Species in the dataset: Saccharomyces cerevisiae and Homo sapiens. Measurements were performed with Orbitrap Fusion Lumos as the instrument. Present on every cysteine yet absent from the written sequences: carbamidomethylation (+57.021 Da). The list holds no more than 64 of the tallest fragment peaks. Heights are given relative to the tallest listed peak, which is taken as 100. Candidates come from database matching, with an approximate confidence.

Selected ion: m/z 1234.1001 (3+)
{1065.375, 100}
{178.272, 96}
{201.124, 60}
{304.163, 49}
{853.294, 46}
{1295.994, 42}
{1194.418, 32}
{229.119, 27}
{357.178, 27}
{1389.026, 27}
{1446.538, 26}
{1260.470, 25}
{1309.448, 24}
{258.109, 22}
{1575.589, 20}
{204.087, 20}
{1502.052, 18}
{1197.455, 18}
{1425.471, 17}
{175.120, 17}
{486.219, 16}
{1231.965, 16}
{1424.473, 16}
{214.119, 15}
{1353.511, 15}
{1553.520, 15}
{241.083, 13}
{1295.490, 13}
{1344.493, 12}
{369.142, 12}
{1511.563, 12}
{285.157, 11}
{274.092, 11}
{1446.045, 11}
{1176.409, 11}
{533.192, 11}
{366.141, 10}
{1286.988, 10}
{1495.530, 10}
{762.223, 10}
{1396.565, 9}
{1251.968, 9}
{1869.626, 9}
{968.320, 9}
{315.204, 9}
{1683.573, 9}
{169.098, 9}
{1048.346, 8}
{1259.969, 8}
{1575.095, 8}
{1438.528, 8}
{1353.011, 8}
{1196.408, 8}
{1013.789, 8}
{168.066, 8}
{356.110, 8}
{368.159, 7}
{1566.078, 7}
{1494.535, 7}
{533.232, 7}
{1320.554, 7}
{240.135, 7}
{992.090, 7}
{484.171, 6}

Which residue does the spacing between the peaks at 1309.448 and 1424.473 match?
Observed difference: 115.025. Matching residue: aspartate (D). Residue mass: 115.027.

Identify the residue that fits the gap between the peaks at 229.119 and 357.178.
With a residue mass of 128.059, glutamine (Q) matches the gap of 128.059.

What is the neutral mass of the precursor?
Multiplying (m/z − 1.00728) by 3 gives a neutral mass of 3699.278 Da.

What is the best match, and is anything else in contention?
{"DLQEQDADAGS(ph)ERGLS(ph)GEEEDDEPDCCNDER": 0.99}

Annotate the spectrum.
175.120: y1
201.124: a2
229.119: b2
258.109: internal QE
304.163: y2
357.178: b3
486.219: b4
533.192: y8++
533.232: y4
762.223: internal PDCCND
853.294: y6
968.320: y7
1048.346: y8-NH3
1065.375: y8
1176.409: y9-H2O
1194.418: y9
1309.448: y10
1424.473: y11
1425.471: y11 iso1
1553.520: y12

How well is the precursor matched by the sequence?
theoretical_mz=1234.0997; error=+0.4 ppm.

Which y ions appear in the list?
y1, y2, y4, y6, y7, y8, y9, y10, y11 and y12.

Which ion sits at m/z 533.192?
The peak at m/z 533.192 is assigned to y8++, which represents the last 8 residues (PDCCNDER), charge 2+.